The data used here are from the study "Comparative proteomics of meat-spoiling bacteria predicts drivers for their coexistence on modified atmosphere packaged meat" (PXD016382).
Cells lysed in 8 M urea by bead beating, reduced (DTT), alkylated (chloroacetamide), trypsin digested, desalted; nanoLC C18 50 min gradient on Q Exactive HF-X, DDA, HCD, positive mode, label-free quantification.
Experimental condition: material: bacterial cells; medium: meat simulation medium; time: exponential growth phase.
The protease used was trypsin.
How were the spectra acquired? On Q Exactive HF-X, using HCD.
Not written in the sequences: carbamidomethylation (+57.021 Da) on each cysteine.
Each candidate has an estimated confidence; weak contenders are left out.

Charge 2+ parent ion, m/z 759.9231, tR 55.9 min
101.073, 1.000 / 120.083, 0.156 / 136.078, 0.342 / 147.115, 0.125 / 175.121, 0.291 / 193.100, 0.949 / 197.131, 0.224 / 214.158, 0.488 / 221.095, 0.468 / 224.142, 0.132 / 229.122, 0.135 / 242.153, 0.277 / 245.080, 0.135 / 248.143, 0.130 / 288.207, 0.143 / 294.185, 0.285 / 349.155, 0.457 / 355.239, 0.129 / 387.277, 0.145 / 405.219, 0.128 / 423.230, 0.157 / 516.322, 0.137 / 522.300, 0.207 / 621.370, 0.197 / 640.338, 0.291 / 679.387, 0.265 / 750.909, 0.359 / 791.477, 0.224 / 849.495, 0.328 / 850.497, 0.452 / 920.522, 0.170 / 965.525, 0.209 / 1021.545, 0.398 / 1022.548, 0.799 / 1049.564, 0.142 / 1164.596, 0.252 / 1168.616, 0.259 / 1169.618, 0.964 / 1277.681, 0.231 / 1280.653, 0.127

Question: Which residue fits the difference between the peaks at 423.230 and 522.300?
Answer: Subtraction gives 99.070, which matches the residue mass of valine (V) (99.068).

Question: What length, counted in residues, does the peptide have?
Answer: Number of residues: 13.

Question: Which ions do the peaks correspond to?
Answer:
  101.07 a1
  120.08 immonium F
  147.12 y1
  214.16 a2
  224.14 b2-H2O
  242.15 b2
  294.19 y2
  355.24 b3
  405.22 y3-H2O
  423.23 y3
  522.30 y4
  621.37 y5
  750.91 prec-H2O(2+)
  791.48 y7
  920.52 y8
  1049.56 y9
  1164.60 y10
  1277.68 y11

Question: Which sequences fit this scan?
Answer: QLLDEEGIVVEFK
Confidence in the match: 0.90
Also possible: -
Probably mixed in: GYQFGDGLYEVIR (2+, m/z 758.89): y1 175.12, b2 221.10, y2 288.21, b3 349.16, y3 387.28, y4 516.32, y5 679.39, y7 849.50, y9 1021.55, y10 1168.62